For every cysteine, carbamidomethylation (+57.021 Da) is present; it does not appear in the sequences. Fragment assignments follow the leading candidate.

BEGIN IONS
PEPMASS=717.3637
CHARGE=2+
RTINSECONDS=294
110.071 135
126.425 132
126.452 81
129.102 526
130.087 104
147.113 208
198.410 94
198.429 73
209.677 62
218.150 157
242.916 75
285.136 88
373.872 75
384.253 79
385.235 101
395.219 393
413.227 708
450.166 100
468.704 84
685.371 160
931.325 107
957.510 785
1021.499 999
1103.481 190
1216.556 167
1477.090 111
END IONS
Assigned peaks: y1 147.113, y2 218.150, y10 1021.499, b3 413.227, b10 1103.481, b11 1216.556, y1-H2O 129.102, y1-NH3 130.087, b3-H2O 395.219, a3 385.235, internal-FH 285.136, imm(H) 110.071
Hits:
* KFHPM[+15.9949]SSGTNLAK (confidence 90%)
Precursor mass error: -0.3 ppm
Matched intensity: 65%
Cleavages seen: 4 of 12
Species: Sordaria macrospora
Order taken from the database: K1-H3, P4-N10

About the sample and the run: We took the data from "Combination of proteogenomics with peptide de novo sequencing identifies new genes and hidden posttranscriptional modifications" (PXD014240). The sample under study is from Sordaria macrospora. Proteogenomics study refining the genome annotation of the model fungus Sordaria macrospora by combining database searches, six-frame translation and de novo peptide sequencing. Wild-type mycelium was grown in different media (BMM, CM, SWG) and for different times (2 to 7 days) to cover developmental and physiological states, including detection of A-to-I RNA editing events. Sample details: strain: R19027 (wild type); genotype: wild type; genome: PRJNA391581; material: mycelium; time: 7 days; medium: BMM liquid medium; method: trypsin digestion, pH 8. Proteolytic enzyme: trypsin.